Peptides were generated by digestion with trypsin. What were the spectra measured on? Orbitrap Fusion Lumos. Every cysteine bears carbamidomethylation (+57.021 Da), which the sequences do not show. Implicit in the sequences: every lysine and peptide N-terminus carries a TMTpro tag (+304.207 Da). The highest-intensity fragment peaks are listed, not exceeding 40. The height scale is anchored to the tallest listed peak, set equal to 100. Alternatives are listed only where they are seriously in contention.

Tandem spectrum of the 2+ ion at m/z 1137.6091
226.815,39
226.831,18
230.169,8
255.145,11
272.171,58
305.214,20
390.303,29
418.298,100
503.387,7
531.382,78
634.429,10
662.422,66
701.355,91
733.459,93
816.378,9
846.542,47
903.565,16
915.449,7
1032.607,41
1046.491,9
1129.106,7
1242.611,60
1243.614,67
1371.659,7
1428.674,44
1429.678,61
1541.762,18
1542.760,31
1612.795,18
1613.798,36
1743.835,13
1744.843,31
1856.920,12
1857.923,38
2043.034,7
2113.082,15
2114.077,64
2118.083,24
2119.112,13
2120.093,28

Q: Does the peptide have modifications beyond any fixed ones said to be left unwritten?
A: No, nothing to report.

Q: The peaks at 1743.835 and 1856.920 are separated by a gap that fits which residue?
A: The interval measures 113.085 and matches leucine or isoleucine (L/I), residue mass 113.084.

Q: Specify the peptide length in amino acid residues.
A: It contains 18 residues.

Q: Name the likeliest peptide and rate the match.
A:
- LLMAIGEPVMVDTAQEPR 99%

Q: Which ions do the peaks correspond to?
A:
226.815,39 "n/a"
226.831,18 "n/a"
230.169,8 "n/a"
255.145,11 "y2-NH3"
272.171,58 "y2"
305.214,20 "intact tag"
390.303,29 "a1"
418.298,100 "b1"
503.387,7 "a2"
531.382,78 "b2"
634.429,10 "a3"
662.422,66 "b3"
701.355,91 "y6"
733.459,93 "b4"
816.378,9 "y7"
846.542,47 "b5"
903.565,16 "b6"
915.449,7 "y8"
1032.607,41 "b7"
1046.491,9 "y9"
1129.106,7 "parent-NH3 2+"
1242.611,60 "y11"
1243.614,67 "y11 13C"
1371.659,7 "y12"
1428.674,44 "y13"
1429.678,61 "y13 13C"
1541.762,18 "y14"
1542.760,31 "y14 13C"
1612.795,18 "y15"
1613.798,36 "n/a"
1743.835,13 "y16"
1744.843,31 "n/a"
1856.920,12 "y17"
1857.923,38 "n/a"
2043.034,7 "n/a"
2113.082,15 "n/a"
2114.077,64 "n/a"
2118.083,24 "n/a"
2119.112,13 "n/a"
2120.093,28 "n/a"

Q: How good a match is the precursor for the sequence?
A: That is an error of -2.1 ppm, since the calculated m/z is 1137.6115.

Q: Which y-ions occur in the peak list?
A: y2, y6, y7, y8, y9, y11, y12, y13, y14, y15, y16 and y17.

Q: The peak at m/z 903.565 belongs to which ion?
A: m/z 903.565 is assigned as b6, that is, the first 6 residues (LLMAIG), charge 1+.